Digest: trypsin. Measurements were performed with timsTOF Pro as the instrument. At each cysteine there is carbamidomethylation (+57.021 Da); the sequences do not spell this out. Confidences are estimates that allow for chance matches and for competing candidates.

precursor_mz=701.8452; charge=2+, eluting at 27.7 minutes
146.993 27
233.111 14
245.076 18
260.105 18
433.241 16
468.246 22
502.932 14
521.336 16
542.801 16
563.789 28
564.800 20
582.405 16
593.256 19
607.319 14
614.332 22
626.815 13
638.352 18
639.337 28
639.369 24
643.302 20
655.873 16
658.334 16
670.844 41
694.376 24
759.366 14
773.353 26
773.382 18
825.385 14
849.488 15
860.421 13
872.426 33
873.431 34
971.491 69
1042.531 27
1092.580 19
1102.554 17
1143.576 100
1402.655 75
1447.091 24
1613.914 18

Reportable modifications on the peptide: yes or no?
No reportable modification.

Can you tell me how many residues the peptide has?
The peptide has 12 residues.

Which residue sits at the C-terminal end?
Lysine, symbol K.

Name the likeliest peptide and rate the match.
VCTAVVDTCLHK (prob. 99%)

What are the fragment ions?
- 260.105: b2
- 643.302: y11-H2O(2+)
- 658.334: y5
- 773.353: y6
- 872.426: y7
- 873.431: y7 M+1
- 971.491: y8
- 1042.531: y9
- 1143.576: y10

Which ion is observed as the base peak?
At m/z 1143.576 the ion is y10, which denotes the last 10 residues (TAVVDTCLHK), charge 1+.

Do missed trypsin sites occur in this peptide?
None.

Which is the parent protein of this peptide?
Protein phosphatase 1B (LOC110498963, A0A8C7RFS0, Oncorhynchus mykiss), residues 266 to 277 (not unique: other genes encoding it, 4).

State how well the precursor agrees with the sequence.
That is an error of +1.0 ppm, since the calculated m/z is 701.8445.